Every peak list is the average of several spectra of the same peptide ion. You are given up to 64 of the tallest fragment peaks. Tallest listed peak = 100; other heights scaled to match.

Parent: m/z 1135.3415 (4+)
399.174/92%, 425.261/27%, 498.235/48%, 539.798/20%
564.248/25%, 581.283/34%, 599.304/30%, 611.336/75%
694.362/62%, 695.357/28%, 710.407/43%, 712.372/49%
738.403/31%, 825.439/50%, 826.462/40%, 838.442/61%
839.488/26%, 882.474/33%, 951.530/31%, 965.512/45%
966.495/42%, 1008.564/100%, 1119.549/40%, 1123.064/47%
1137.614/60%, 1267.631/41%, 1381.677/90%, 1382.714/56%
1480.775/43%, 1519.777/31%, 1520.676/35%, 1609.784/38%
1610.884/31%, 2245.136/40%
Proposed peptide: NHFVTILGTIQGEQPGFINKVPYN[Deamidated]FLEVNMQGIQVWHLR - 85%
PTMs: deamidation on N24; Chemical formula: C210H317N55O56S; Calculated monoisotopic mass: 4537.3369 Da; Intensity explained: 76%; Protein match: Outer membrane protein Slp (slp, P37194); Protein positions: 109-147; Organism: Escherichia coli
Marked peaks: 399.174 b3, 425.261 y3, 498.235 b4, 539.798 b10-H2O++, 581.283 b5-H2O, 599.304 b5, 611.336 y4, 694.362 b6-H2O, 695.357 b6-NH3, 710.407 y5, 712.372 b6, 825.439 b7, 838.442 y6, 882.474 b8, 951.530 y7, 965.512 b9-H2O, 966.495 b9-NH3, 1008.564 y8, 1123.064 y18++, 1267.631 y10, 1381.677 y11, 1480.775 y12, 1609.784 y13, 2245.136 y18

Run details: The sample under study is from Escherichia coli. The fragmentation method was HCD.